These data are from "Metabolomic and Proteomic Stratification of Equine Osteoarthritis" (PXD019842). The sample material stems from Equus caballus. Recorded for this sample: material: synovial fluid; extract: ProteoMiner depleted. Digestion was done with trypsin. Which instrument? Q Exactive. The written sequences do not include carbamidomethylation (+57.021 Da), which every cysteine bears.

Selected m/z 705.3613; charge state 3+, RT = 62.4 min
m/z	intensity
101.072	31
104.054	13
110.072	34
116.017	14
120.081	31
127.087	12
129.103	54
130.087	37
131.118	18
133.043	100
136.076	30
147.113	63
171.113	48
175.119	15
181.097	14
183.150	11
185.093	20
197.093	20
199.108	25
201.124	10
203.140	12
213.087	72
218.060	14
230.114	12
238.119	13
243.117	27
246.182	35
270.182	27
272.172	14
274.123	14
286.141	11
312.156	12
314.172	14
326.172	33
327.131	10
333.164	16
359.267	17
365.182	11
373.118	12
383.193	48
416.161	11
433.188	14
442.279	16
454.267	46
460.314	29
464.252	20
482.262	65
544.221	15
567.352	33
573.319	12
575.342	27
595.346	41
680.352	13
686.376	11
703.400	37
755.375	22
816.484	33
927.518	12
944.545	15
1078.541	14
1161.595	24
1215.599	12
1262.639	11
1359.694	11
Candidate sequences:
- PDLGVLCPTGCQLQDTLVK [0.99]
Modified residues: only the fixed ones; Chemical formula: C90H152N24O30S2; Precursor mass error: +3.5 ppm; Matched intensity: 73%; Cleavages seen: 16 of 18; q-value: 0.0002; Protein: Fibrinogen beta chain (FGB, F6PH38); Position in protein: 104-122; Taxon: Equus caballus; Measured neutral mass: 2113.062 Da; Residues whose order the peaks leave open: P1-D2, G10-C11
Assigned peaks:
101.072	31	imm(Q)
104.054	13	unassigned
110.072	34	unassigned
116.017	14	unassigned
120.081	31	unassigned
127.087	12	unassigned
129.103	54	y1-H2O
130.087	37	y1-NH3
131.118	18	unassigned
133.043	100	imm(C(cam))
136.076	30	unassigned
147.113	63	y1
171.113	48	internal-LG
175.119	15	unassigned
181.097	14	internal-PT-H2O
183.150	11	unassigned
185.093	20	a2
197.093	20	unassigned
199.108	25	internal-PT
201.124	10	unassigned
203.140	12	unassigned
213.087	72	b2
218.060	14	internal-GC
230.114	12	unassigned
238.119	13	unassigned
243.117	27	unassigned
246.182	35	y2
270.182	27	internal-LGV
272.172	14	unassigned
274.123	14	internal-LC
286.141	11	internal-DLG
312.156	12	unassigned
314.172	14	unassigned
326.172	33	b3
327.131	10	unassigned
333.164	16	unassigned
359.267	17	y3
365.182	11	b4-H2O
373.118	12	unassigned
383.193	48	b4
416.161	11	internal-CPTG
433.188	14	unassigned
442.279	16	unassigned
454.267	46	a5
460.314	29	y4
464.252	20	b5-H2O
482.262	65	b5
544.221	15	internal-PTGCQ
567.352	33	a6
573.319	12	unassigned
575.342	27	y5
595.346	41	b6
680.352	13	y12++
686.376	11	y6-NH3
703.400	37	y6
755.375	22	b7
816.484	33	y7
927.518	12	y8-NH3
944.545	15	y8
1078.541	14	unassigned
1161.595	24	y10
1215.599	12	unassigned
1262.639	11	y11
1359.694	11	y12